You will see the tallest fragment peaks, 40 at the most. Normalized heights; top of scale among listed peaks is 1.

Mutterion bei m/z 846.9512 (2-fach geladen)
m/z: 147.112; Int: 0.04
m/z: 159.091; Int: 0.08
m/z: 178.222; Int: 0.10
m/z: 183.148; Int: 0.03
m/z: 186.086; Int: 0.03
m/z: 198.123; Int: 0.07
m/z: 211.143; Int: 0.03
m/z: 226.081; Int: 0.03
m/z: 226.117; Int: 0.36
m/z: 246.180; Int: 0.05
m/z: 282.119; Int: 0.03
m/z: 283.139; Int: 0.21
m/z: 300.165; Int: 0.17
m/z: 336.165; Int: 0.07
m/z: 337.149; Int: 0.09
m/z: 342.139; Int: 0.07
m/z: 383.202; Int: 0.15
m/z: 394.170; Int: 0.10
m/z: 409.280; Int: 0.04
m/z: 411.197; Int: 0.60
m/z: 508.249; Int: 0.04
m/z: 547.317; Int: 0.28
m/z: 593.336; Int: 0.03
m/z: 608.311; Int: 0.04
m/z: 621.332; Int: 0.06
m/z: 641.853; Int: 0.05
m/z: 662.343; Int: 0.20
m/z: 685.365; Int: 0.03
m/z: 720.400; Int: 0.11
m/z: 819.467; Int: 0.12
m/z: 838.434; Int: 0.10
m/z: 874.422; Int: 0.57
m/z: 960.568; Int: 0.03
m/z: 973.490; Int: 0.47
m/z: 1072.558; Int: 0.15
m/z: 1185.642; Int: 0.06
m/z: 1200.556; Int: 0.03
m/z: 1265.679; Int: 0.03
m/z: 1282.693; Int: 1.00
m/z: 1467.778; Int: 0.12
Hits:
  PQGQPLVVPDDGLTTR - 99%
Mass error: +2.1 ppm
Organism: Mycolicibacterium smegmatis
Observed mass: 1691.888 Da
Peaks accounted for: 183.15 -> internal PL-CO, 186.09 -> internal QG, 198.12 -> a2, 211.14 -> internal PL, 226.12 -> b2, 283.14 -> b3, 383.20 -> a4, 394.17 -> b4-NH3, 409.28 -> internal PLVV, 411.20 -> b4, 508.25 -> b5, 547.32 -> y5, 593.34 -> a6, 621.33 -> b6, 641.85 -> y12^2, 662.34 -> y6, 720.40 -> b7, 819.47 -> b8, 838.43 -> prec-NH3^2, 874.42 -> y8, 973.49 -> y9, 1072.56 -> y10, 1185.64 -> y11, 1265.68 -> y12-NH3, 1282.69 -> y12, 1467.78 -> y14

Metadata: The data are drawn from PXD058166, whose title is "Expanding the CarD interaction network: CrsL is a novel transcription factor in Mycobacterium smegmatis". Material from Mycolicibacterium smegmatis was analysed. Sample details: material: cells; genotype: ApeB-FLAG; treatment: anhydrotetracycline induction; dose: 10 ng/mL anhydrotetracycline; time: stationary phase (24 h); medium: Middlebrook 7H9 with 0.2% glycerol and 0.05% Tween 80; extract: anti-FLAG immunoprecipitation eluate. Digestion enzyme: trypsin. Instrument used: Orbitrap Fusion Lumos. Fragmentation used: HCD.